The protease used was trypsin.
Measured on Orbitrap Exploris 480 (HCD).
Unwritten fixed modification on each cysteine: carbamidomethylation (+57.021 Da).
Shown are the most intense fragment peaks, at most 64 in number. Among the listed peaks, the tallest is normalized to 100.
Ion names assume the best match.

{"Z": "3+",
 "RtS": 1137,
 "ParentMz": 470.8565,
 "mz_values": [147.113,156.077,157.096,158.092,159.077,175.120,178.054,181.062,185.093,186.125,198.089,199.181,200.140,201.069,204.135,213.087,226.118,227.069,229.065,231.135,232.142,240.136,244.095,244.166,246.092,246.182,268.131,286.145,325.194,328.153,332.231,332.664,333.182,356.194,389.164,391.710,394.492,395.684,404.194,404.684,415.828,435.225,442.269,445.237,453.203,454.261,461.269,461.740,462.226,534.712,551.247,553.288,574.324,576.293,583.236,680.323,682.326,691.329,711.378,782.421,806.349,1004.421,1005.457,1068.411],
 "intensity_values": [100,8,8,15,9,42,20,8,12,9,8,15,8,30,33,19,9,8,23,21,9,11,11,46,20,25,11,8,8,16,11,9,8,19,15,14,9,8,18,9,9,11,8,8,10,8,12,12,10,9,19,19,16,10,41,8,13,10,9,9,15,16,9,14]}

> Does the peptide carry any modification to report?
Yes. To report: oxidation on M5.

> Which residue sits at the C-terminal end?
Lysine, written K.

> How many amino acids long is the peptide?
Length: 12 residues.

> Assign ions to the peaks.
y1+ +K (147.113), y2+ +G (204.135), y3+ +K (332.231), y4+ +E (461.269), y4++ (231.135), y5+ +D (576.293), y6+ +D (691.329), y7+ +D (806.349), y9+ +DM(ox) (1068.411), y9++ (534.712), y10++ +P (583.236), y10+++ (389.164), b2+ +MN (246.092), y2-H2O+ (186.125), y9-CH4SO+ (1004.421), b2-NH3+ (229.065)

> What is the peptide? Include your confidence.
MNPDM(ox)DDDEKGK (99%)